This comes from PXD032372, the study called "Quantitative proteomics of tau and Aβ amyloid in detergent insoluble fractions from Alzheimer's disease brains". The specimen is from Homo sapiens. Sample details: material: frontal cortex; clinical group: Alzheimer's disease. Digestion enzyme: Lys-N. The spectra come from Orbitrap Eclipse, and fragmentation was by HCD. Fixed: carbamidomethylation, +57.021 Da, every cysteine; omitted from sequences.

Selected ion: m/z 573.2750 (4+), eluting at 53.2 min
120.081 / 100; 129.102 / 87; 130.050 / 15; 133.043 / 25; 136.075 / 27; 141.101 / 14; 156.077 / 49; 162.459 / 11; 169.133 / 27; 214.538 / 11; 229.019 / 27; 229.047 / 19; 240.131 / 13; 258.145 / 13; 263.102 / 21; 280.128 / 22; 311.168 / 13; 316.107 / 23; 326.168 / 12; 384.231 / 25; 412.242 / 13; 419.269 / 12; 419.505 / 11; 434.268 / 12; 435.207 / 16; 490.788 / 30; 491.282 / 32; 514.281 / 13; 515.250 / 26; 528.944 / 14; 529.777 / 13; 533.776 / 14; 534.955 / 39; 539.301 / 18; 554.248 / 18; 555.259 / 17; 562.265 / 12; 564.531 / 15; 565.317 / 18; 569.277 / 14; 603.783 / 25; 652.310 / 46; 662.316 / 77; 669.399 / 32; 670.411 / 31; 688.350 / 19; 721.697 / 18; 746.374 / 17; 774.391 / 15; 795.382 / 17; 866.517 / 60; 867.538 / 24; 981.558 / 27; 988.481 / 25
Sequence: KEQEFPVEPVGEKSNYICH
Certainty: 0.99
Mods: only the fixed ones; Elemental formula: C101H152N26O33S; Calculated mass: 2289.0736 Da; Organism: Homo sapiens
Peak assignments: 120.081 = F immonium; 662.316 = b5; 156.077 = y1; 652.310 = y11++; 136.075 = Y immonium; 515.250 = b4; 133.043 = C(cam) immonium; 603.783 = y10++; 316.107 = y2; 554.248 = y9++; 435.207 = y11+++; 240.131 = b2-H2O; 258.145 = b2